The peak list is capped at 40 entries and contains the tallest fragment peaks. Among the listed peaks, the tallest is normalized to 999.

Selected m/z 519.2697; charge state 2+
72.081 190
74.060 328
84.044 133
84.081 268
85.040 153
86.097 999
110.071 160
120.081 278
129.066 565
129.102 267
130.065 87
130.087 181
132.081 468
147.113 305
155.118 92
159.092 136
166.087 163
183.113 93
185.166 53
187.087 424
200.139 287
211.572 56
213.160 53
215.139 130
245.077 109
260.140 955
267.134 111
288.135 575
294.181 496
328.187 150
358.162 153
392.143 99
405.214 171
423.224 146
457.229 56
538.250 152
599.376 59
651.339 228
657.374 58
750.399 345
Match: TWVLDEFK (confidence 99%)
Chemical formula: C50H72N10O14
Bond coverage: 6 of 7
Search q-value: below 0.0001
Protein match: RNA helicase (BN1205_060670, B9PVZ6)
Location: 415-422
Residues the ladder does not order: T1-W2
Fragment matches:
86.097	imm. L/I
260.140	a2
288.135	b2
294.181	y2
750.399	y6
74.060	a1
147.113	y1
120.081	imm. F
84.081	imm. K-NH3
129.102	y1-H2O
651.339	y5
72.081	imm. V
130.087	y1-NH3
405.214	y3-H2O
358.162	int LDE
538.250	y4
328.187	int VLD
423.224	y3
159.092	imm. W
84.044	imm. E-H2O
245.077	int DE
392.143	int DEF
457.229	int VLDE
213.160	int VL
185.166	int VL-CO

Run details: The specimen is from Toxoplasma gondii RH. The sample: strain: RH; material: tachyzoites (purified from human foreskin fibroblasts); treatment: biotin 160 µM; time: 18 h; medium: D10 medium on human foreskin fibroblasts; extract: streptavidin pull-down of biotinylated proteins, on-bead trypsin digest. The digest was prepared with trypsin. Run on Q Exactive.